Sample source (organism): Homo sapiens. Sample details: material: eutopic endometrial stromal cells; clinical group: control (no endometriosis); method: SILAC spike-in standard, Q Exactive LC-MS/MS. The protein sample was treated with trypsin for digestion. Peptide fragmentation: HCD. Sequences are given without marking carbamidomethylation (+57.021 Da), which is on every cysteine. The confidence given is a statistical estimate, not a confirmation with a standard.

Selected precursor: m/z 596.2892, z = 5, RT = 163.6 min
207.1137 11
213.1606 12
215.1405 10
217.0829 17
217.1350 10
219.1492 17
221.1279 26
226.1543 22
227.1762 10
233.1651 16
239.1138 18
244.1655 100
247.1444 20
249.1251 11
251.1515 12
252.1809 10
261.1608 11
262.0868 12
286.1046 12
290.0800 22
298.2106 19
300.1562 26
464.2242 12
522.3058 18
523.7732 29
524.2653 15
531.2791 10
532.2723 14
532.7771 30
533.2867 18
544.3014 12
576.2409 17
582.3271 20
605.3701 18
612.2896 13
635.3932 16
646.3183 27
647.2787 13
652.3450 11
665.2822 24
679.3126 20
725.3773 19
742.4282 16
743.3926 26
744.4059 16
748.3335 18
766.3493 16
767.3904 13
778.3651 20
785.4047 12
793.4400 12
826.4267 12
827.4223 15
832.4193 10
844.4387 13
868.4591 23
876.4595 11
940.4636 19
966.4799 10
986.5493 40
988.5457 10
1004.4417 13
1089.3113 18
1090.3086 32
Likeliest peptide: LGKPSAHASQSFCESSSETPFHFTLPK (90%)
Formula: C132H197N35O42S
Matched intensity: 31%
Observed mass: 2976.410 Da
What each peak is: 226.1543 y2-18, 244.1655 y2, 464.2242 int PSAHA, 523.7732 b11-18^2, 524.2653 b11-17^2, 532.7771 b11^2, 544.3014 y9^2, 605.3701 y5, 652.3450 y11^2, 742.4282 y6, 743.3926 int PFHFTL, 744.4059 b8-18, 832.4193 b9-17, 986.5493 y8